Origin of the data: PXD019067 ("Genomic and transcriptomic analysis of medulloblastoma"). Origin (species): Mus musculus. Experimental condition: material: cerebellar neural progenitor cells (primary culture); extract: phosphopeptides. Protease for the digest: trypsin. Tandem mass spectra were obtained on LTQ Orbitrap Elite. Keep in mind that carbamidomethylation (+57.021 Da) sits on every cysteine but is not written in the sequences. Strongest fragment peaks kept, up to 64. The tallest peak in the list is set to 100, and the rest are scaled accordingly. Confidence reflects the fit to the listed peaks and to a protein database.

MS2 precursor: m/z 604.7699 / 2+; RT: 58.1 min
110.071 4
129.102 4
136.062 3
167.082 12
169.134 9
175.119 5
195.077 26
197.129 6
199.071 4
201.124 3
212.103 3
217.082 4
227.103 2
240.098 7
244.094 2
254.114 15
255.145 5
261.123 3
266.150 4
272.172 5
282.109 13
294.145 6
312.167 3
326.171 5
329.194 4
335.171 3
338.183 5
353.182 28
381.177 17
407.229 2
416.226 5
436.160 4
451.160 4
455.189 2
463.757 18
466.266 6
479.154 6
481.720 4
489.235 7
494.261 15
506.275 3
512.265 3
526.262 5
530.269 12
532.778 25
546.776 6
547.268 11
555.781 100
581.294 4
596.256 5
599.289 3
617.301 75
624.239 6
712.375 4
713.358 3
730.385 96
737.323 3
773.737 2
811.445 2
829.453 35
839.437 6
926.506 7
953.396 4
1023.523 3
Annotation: 175.119 = y1; 272.172 = y2; 329.194 = y3; 416.226 = y4; 530.269 = y5; 617.301 = y6; 730.385 = y7; 829.453 = y8; 926.506 = y9; 463.757 = y9^2; 479.154 = b4; 255.145 = y2-NH3; 312.167 = y3-NH3; 599.289 = y6-H2O; 712.375 = y7-H2O; 713.358 = y7-NH3; 811.445 = y8-H2O; 282.109 = b3-H3PO4; 381.177 = b4-H3PO4; 494.261 = b5-H3PO4; 581.294 = b6-H3PO4; 451.160 = a4; 555.781 = prec-H3PO4^2; 596.256 = prec-NH3^2; 169.134 = internal-PV-CO; 197.129 = internal-PV; 201.124 = internal-LS
Top hit: DS(ph)PVLSNSGPR (99%)
Monoisotopic mass: 1207.5234 Da
Mass error: +1.5 ppm
Backbone bonds with an ion: 9 of 10